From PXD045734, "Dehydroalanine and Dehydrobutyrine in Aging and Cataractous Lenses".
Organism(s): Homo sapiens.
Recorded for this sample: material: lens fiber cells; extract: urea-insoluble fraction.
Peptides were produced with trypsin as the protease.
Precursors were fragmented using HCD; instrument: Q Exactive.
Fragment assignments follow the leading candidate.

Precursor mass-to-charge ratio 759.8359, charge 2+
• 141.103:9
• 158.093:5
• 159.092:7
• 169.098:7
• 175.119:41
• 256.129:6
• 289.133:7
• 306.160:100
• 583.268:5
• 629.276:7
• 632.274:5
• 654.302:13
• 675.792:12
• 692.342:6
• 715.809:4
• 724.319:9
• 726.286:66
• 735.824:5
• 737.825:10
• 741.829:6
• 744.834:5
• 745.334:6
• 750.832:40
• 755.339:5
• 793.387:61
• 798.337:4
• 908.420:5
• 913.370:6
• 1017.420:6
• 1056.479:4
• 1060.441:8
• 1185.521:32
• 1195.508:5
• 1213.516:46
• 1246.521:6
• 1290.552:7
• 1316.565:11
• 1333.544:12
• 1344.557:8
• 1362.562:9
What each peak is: 175.119: y1 +R, 306.160: y2 +M, 692.342: y6, 793.387: y7 +T, 632.274: y10²⁺ +WFD[Cation:Na], 675.792: y11²⁺ +S, 724.319: y12²⁺ +P, 169.098: b2 +AP, 256.129: b3 +S, 726.286: b6 +WFD[Cation:Na], 1213.516: b11, 1344.557: b12 +M, 158.093: y1-NH3, 289.133: y2-NH3, 913.370: y8-NH3, 1060.441: y9-NH3, 1246.521: y10-NH3, 1333.544: y11-NH3, 715.809: y12-NH3²⁺, 1195.508: b11-H2O, 141.103: a2, 1185.521: a11, 1316.565: a12, 750.832: prec-H2O²⁺, 159.092: imm(W)
Suggested sequence: APSWFDTGLSEMR and a sodium ion in place of a proton (+21.982 Da), position not fixed by the fragments (90%)